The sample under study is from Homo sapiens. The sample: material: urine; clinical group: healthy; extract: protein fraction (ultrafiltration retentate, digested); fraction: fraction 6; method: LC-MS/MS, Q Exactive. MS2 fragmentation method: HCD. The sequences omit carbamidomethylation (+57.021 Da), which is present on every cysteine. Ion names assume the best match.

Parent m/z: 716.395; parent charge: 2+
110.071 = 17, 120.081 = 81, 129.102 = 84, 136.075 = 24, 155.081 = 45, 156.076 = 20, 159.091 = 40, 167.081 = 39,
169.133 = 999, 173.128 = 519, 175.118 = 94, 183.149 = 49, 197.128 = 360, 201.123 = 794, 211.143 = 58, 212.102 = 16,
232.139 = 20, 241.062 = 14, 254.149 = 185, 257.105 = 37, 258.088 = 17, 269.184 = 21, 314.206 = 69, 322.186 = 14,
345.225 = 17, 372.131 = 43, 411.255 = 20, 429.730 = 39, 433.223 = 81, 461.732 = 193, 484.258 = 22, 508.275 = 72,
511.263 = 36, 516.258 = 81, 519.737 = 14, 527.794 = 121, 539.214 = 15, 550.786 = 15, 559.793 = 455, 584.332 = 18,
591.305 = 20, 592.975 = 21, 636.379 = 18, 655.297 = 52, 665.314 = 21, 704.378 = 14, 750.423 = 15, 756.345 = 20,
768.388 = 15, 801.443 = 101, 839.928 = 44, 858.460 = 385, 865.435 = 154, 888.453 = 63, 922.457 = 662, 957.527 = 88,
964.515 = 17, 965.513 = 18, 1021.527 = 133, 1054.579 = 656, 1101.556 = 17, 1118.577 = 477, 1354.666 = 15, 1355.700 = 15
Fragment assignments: 175.12 y1 | 322.19 y2 | 655.30 y4 | 768.39 y5 | 865.44 y6 | 433.22 y6++ | 922.46 y7 | 461.73 y7++ | 1021.53 y8 | 511.26 y8++ | 1118.58 y9 | 559.79 y9++ | 201.12 b2 | 314.21 b3 | 411.26 b4 | 591.31 y4-CH4SO | 801.44 y6-CH4SO | 858.46 y7-CH4SO | 429.73 y7-CH4SO++ | 957.53 y8-CH4SO | 1054.58 y9-CH4SO | 1101.56 y9-NH3 | 527.79 y9-CH4SO++ | 173.13 a2 | 155.08 internal GP | 169.13 internal PV-CO | 183.15 internal IP-CO | 197.13 internal PV | 211.14 internal IP | 254.15 internal PVG | 120.08 immonium F | 159.09 immonium W
Peptide call: SLIPVGPIM[+15.9949]WFR (prob. 99%)
PTMs: oxidation on M9; Share of listed intensity explained: 89%; Bond coverage: 9 of 11; Precursor neutral mass: 1430.775 Da